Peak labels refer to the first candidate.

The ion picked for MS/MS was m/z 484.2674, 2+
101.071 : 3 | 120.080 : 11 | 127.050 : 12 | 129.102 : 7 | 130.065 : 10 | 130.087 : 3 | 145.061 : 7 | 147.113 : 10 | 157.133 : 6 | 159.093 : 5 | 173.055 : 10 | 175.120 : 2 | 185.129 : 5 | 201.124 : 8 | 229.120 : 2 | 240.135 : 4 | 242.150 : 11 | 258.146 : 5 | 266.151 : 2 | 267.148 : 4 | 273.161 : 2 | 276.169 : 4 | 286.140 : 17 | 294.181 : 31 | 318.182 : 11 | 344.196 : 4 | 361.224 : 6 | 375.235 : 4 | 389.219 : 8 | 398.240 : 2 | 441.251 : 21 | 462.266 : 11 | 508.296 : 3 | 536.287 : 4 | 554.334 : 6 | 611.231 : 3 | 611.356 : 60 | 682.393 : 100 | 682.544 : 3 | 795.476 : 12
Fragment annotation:
147.113	y1+
294.181	y2+
441.251	y3+
554.334	y4+
611.356	y5+
682.393	y6+
795.476	y7+
398.240	y7++
173.055	b2+
286.140	b3+
129.102	y1-H2O+
130.087	y1-NH3+
276.169	y2-H2O+
145.061	a2+
258.146	a3+
157.133	int(IA-CO)
185.129	int(IA)
201.124	int(DI-CO)
229.120	int(DI)
242.150	int(IAG)
318.182	int(GLF)
389.219	int(AGLF)
120.080	Imm-F
Possible peptides: {"GDIAGLFFK": 0.99}
Monoisotopic mass: 966.5175 Da; Mass error: +2.9 ppm; Cleavages seen: 7 of 8; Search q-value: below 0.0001; Protein's organism: Cellulophaga lytica; Stretches of unproven order: G1-D2

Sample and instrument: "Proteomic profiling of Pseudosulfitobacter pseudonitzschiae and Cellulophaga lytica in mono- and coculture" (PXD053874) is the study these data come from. Species in the dataset: Cellulophaga lytica and Pseudosulfitobacter pseudonitzschiae. Sample conditions: material: cells from agar colonies; medium: RMAR agar (1.2% agar). Proteolytic enzyme: trypsin. The instrument in this experiment was Orbitrap Exploris 480; ions were fragmented by HCD.